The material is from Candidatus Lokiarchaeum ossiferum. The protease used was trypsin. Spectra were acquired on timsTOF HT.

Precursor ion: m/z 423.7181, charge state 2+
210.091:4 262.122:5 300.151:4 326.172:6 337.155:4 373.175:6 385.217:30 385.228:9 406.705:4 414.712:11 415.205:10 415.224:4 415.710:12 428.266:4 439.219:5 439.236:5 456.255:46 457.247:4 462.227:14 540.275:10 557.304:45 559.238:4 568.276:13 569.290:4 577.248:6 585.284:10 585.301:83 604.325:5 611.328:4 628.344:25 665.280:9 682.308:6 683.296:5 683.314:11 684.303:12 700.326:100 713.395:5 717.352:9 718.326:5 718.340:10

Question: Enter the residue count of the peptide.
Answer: Residue count: 7.

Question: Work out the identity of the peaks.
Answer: 462.227 = y4, 577.248 = y5 +D, 385.217 = b3 +RID, 456.255 = b4 +A, 585.301 = b5 +E, 700.326 = b6 +D, 373.175 = y3-18, 559.238 = y5-18, 337.155 = y6-17^2, 439.236 = b4-17, 568.276 = b5-17, 682.308 = b6-18, 683.296 = b6-17, 557.304 = a5, 414.712 = p-18^2, 415.205 = p-17^2

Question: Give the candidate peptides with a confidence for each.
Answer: RIDAEDK
P(correct): 0.99